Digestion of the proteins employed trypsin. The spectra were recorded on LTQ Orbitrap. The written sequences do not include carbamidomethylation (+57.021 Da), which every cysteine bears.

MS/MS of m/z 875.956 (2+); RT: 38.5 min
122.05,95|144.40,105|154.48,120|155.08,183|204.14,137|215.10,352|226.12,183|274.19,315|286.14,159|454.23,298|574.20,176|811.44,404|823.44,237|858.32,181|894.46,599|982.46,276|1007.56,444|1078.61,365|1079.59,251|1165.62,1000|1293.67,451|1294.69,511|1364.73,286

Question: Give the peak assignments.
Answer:
mz,ion
274.19,y2 +VR
823.44,y6
894.46,y7 +A
1007.56,y8 +L
1165.62,y10 +SA
1293.67,y11 +Q
1364.73,y12 +A
215.10,b2 +VD
286.14,b3 +A

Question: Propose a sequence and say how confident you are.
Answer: VDATAQSALAEKYEVR (secure, 99%)

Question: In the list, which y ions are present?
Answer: y2, y6, y7, y8, y10, y11 and y12.

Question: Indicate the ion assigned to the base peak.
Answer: Assignment for m/z 1165.62: y10, i.e. the last 10 residues (SALAEKYEVR), charge 1+.